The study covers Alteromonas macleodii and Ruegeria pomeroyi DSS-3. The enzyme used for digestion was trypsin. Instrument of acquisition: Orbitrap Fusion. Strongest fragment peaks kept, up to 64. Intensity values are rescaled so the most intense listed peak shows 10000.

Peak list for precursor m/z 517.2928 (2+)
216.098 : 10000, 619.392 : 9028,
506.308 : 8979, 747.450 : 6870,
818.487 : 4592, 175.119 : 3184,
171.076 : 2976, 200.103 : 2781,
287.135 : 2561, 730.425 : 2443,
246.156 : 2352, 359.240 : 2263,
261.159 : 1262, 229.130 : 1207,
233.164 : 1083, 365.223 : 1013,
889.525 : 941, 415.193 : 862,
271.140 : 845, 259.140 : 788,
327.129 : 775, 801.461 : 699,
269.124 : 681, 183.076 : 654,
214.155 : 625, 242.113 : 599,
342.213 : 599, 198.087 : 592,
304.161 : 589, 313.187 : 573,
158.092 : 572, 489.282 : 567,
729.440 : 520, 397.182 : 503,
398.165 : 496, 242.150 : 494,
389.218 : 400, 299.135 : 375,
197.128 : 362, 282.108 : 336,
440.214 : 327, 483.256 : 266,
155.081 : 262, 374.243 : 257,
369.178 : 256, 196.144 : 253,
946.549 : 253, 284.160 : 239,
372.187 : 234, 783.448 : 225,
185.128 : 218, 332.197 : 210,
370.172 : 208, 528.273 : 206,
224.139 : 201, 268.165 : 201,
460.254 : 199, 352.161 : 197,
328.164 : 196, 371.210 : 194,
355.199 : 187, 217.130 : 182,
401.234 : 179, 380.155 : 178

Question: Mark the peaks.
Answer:
b3: 216.10
y5: 619.39
y4: 506.31
y6: 747.45
y7: 818.49
y1: 175.12
AQ internal: 200.10
b4: 287.14
y6-NH3: 730.43
y2: 246.16
y3: 359.24
IF internal: 261.16
y2-NH3: 229.13
IF-CO internal: 233.16
y8: 889.53
b5: 415.19
AAQ internal: 271.14
a4: 259.14
y7-NH3: 801.46
b4-H2O: 269.12
QI-CO internal: 214.16
y3-NH3: 342.21
b3-H2O: 198.09
AQI internal: 313.19
y1-NH3: 158.09
y4-NH3: 489.28
b5-H2O: 397.18
b5-NH3: 398.17
QI internal: 242.15
QIF internal: 389.22
IFI internal: 374.24
y9: 946.55
IA internal: 185.13
FIA internal: 332.20
b6: 528.27
AQIF internal: 460.25
y7-NH3(2+): 401.23

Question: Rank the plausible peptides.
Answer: SGAAQIFIAR (prob. 99%)